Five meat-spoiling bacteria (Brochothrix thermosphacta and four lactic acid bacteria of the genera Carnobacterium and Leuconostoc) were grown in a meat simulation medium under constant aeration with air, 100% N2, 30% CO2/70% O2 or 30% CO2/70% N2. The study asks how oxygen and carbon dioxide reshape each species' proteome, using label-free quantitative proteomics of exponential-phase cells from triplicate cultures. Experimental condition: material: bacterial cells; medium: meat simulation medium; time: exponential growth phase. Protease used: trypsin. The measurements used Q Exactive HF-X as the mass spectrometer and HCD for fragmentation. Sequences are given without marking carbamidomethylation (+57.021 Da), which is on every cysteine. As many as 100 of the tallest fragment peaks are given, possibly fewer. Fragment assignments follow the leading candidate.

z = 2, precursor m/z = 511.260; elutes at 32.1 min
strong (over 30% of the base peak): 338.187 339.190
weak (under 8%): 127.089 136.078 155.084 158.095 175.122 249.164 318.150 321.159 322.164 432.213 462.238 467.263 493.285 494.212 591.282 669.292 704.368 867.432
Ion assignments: 175.122 y1, 136.078 Y immonium, 591.282 y5, 155.084 b2, 704.368 y6, 127.089 a2, 318.150 b3, 867.432 y7, 462.238 y4, 158.095 y1-NH3
Possible peptides: {"GPYLEASER": 0.99}
Mods: none
Chemical formula: C44H68N12O16
Theoretical neutral mass: 1020.4876 Da
Bonds covered: 5 of 8
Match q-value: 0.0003
Measured neutral mass: 1020.505 Da